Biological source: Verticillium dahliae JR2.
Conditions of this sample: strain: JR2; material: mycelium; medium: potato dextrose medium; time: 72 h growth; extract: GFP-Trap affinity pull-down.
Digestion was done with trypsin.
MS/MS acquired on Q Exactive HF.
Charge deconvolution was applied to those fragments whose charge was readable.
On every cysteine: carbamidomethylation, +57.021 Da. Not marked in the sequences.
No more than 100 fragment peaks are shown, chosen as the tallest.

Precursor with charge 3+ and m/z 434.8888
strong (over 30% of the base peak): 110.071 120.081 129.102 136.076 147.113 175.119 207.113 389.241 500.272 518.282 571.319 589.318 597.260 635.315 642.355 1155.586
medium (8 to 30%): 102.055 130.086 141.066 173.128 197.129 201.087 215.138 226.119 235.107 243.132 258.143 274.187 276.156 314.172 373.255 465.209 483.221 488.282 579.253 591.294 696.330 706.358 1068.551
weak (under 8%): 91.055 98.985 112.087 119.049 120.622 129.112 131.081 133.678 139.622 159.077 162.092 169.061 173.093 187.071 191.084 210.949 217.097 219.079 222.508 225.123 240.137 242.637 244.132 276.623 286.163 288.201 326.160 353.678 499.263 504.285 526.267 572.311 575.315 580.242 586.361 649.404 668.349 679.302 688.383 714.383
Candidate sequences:
  EGADKNVAELEK, secure, 99%
Modifications: none; Monoisotopic mass: 1301.6463 Da; Mass error: -1.3 ppm; Share of listed intensity explained: 35%; Source protein: L-xylulose reductase (BJF96_g3324, A0A2J8C9H0); Precursor neutral mass: 1301.645 Da
Marked peaks: y1 147.113, y2 276.156, y3 389.241, y4 518.282, y5 589.318, y6 688.383, b2 187.071, y1-H2O 129.102, y1-NH3 130.086, y2-H2O 258.143, y4-H2O 500.272, b2-H2O 169.061, b5-H2O 483.221, b6-H2O 597.260, b7-H2O 696.330, a1 102.055, a2 159.077, internal AEL 314.172